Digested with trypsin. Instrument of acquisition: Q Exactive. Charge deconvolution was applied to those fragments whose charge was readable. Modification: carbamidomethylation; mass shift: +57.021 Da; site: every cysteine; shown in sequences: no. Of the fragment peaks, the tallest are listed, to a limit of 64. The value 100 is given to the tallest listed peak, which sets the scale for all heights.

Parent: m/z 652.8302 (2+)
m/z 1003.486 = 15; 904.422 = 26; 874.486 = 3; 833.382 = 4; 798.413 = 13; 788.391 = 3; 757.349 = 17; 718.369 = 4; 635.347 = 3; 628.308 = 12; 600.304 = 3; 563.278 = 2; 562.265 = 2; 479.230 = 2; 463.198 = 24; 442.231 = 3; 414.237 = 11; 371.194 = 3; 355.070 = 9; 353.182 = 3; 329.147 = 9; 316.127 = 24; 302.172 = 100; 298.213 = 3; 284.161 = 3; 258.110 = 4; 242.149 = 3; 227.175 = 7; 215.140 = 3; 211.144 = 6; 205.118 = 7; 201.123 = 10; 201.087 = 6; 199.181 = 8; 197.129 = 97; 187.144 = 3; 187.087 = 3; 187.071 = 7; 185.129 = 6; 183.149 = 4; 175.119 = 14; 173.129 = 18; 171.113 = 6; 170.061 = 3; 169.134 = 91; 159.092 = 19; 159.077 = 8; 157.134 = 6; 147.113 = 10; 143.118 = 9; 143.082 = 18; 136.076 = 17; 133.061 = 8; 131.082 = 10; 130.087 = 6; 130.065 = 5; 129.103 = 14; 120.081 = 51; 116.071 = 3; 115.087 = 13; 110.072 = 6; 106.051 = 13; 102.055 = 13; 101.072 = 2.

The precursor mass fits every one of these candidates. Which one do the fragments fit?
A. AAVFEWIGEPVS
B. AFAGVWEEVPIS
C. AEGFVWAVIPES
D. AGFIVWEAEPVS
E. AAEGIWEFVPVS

Choice E, AAEGIWEFVPVS. Matched ions (b and y): 6 for A, 1 for B, 3 for C, 4 for D and 10 for E.

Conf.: very strong, 99%
Marked peaks: 302.172 y3, 120.081 imm(F), 904.422 b8, 463.198 WEF internal, 159.092 imm(W), 143.082 b2, 757.349 b7, 1003.486 b9, 102.055 imm(E), 106.051 y1, 115.087 a2, 628.308 b6, 414.237 a5, 329.147 b4, 205.118 y2, 258.110 AEG internal, 284.161 y3-18, 442.231 b5, 371.194 AEGI internal, 562.265 WEFV internal